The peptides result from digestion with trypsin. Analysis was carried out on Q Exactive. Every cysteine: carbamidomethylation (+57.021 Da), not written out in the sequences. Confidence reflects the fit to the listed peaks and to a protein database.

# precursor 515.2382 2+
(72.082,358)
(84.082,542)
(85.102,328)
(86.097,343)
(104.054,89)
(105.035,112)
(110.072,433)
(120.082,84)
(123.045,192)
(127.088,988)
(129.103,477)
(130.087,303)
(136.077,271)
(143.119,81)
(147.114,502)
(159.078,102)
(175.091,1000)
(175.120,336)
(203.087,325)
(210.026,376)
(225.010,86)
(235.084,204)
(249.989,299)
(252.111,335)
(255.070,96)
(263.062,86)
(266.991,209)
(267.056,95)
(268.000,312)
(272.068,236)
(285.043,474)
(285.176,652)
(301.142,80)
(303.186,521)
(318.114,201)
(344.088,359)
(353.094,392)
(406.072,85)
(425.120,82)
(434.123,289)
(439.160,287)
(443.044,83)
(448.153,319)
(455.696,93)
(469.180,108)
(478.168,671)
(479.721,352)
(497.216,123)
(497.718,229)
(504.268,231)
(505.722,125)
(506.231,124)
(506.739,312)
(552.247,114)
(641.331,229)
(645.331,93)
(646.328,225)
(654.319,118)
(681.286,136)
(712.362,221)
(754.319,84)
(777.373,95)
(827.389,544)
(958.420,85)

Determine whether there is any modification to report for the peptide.
No modifications to list.

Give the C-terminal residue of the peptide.
Lysine [K].

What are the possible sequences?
{"AMDAHDIEK": "99%"}

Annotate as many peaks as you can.
84.08 is imm(K-NH3); 86.10 is imm(L/I); 104.05 is imm(M); 110.07 is imm(H); 129.10 is y1-H2O+; 130.09 is y1-NH3+; 147.11 is y1+; 175.09 is a2+; 203.09 is b2+; 318.11 is b3+; 439.16 is int DAHD; 479.72 is y8++; 504.27 is y4+; 506.23 is precursor-H2O++; 641.33 is y5+; 712.36 is y6+; 754.32 is b7+; 827.39 is y7+; 958.42 is y8+

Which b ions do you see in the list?
b2, b3 and b7.

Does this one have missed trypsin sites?
It has none.

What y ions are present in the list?
y1, y4, y5, y6, y7 and y8.